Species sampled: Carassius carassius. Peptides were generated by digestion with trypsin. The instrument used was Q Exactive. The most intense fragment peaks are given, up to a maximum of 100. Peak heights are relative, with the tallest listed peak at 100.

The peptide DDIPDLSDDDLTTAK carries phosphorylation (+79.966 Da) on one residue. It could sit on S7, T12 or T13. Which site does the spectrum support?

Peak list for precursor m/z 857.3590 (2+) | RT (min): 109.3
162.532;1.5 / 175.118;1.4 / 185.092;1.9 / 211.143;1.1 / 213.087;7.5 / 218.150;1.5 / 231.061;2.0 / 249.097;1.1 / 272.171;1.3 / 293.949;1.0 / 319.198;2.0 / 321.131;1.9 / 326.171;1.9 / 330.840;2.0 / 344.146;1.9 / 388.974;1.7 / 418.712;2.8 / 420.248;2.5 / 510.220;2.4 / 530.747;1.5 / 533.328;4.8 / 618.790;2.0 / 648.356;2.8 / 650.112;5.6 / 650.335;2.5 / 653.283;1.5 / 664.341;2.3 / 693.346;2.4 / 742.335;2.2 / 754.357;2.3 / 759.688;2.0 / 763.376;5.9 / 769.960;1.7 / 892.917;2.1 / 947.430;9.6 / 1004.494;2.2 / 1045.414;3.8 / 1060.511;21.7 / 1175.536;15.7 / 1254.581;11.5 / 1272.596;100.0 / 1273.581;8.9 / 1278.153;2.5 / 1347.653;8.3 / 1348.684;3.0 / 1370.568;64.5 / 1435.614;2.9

y5 at 533.328, y6 at 648.356 and y7 at 763.376 will fit S7 but will not fit T12. S7 fits y5 at 533.328, y6 at 648.356 and y7 at 763.376; the alternative, T13, fails to. The modification lies on S7, hence DDIPDLS(ph)DDDLTTAK.

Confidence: high, 99%
Peaks accounted for: 1272.596 (y12-H3PO4), 1370.568 (y12), 1060.511 (y10-H3PO4), 1175.536 (y11-H3PO4), 947.430 (y9-H3PO4), 213.087 (PD internal), 763.376 (y7), 533.328 (y5), 1045.414 (y9), 648.356 (y6), 420.248 (y4), 693.346 (y13-H3PO4++), 742.335 (y13++), 319.198 (y3), 231.061 (b2), 326.171 (DIP internal), 185.092 (PD-CO internal), 344.146 (b3), 218.150 (y2), 211.143 (IP internal)